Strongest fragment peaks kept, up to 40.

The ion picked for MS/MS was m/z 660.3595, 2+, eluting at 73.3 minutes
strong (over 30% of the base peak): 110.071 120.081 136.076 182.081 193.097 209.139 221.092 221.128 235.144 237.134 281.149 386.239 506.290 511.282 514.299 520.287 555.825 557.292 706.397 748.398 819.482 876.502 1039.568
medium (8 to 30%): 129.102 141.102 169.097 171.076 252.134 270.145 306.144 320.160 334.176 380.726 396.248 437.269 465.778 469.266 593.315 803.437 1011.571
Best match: HVGGK(gg)LLGYVY
Probability correct: 99%
Other candidates: none
Mods: a diglycine remnant of ubiquitin on K5 | Molecular formula: C62H94N16O16 | Share of listed intensity explained: 57% | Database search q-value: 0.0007 | From protein: 40s ribosomal protein s22 (rps22, Q9UUP9) | Taxon: Phaffia rhodozyma | Order taken from the database: H1-V2, G3-K5
Marked peaks: 136.08 (imm. Y), 237.13 (b2), 209.14 (a2), 1039.57 (b9), 110.07 (imm. H), 281.15 (y2), 182.08 (y1), 511.28 (b9-H2O 2+), 819.48 (b7), 221.09 (internal-GY), 706.40 (b6), 876.50 (b8), 520.29 (b9 2+), 193.10 (internal-GY-CO), 593.32 (b5), 320.16 (internal-GYV), 334.18 (internal-LGY), 1011.57 (a9)

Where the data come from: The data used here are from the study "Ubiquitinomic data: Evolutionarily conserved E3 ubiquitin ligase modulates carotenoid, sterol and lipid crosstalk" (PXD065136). The sample was sourced from Phaffia rhodozyma. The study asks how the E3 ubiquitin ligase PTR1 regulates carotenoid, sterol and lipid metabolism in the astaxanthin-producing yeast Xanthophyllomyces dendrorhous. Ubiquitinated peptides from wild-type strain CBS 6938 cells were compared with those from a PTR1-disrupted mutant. Conditions of this sample: strain: CBS 6938; genotype: wild type; material: cells; time: 12 h culture; extract: K-ε-GG ubiquitin remnant peptide enrichment. The protease used was trypsin. The peptide ions were fragmented by HCD; the mass spectrometer was Q Exactive HF-X.